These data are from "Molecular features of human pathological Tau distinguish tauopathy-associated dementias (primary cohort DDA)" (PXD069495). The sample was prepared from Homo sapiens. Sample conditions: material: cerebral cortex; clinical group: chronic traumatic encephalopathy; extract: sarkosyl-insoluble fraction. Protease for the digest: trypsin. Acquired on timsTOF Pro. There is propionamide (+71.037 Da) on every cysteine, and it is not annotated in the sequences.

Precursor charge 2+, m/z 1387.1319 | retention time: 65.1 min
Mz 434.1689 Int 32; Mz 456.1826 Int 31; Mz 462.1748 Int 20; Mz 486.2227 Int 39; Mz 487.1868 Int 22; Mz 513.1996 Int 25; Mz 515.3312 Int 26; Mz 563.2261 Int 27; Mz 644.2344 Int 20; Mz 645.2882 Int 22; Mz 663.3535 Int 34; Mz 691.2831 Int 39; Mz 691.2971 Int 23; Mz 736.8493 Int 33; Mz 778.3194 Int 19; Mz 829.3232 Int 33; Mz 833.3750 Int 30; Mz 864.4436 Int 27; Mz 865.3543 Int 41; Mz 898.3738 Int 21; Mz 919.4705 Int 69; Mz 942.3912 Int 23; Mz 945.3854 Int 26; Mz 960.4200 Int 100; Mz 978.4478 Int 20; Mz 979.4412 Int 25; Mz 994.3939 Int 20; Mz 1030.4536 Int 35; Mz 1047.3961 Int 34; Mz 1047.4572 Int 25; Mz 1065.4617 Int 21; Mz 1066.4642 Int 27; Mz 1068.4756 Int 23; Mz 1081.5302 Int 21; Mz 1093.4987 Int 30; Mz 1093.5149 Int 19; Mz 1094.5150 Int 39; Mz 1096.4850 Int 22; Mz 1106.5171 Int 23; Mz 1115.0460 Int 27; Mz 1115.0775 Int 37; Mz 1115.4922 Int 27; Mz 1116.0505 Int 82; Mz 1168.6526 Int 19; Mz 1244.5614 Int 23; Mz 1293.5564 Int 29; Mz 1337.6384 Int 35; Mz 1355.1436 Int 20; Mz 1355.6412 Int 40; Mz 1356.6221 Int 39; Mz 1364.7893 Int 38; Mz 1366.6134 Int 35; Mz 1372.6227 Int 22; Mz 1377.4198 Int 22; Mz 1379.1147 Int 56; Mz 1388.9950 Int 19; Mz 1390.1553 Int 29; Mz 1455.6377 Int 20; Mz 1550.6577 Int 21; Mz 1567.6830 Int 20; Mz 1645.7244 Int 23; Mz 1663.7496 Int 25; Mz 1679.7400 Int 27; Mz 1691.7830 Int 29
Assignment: WTCTQSSISPQYNICEQM[Oxidation]VQIR
Probability correct: 99%
Elemental formula: C117H185N33O39S3; Calculated monoisotopic mass: 2772.2670 Da; Mass error: -6.4 ppm; Explained intensity: 31%; Source protein: Cytoplasmic FMR1-interacting protein 2 (CYFIP2, Q96F07); Position in protein: 332-353; Measured neutral mass: 2772.249 Da; Residues whose order the peaks leave open: W1-C3, P10-N13, E16-M18, V19-R22
Annotated peaks:
| m/z | ion |
|---|---|
| 462.17 | b(3) |
| 515.33 | y(4) |
| 563.23 | b(4) |
| 691.28 | b(5) |
| 778.32 | b(6) |
| 865.35 | b(7) |
| 919.47 | y(7) |
| 960.42 | b(8)-H2O |
| 978.45 | b(8) |
| 1047.46 | b(9)-H2O |
| 1065.46 | b(9) |
| 1066.46 | b(9) isotope |
| 1093.51 | y(8) |
| 1355.14 | p-CH4SO++ |
| 1355.64 | p-CH4SO++ isotope |
| 1550.66 | b(13)-NH3 |
| 1567.68 | b(13) |
| 1663.75 | b(14)-NH3 |
| 1691.78 | y(13)-NH3 |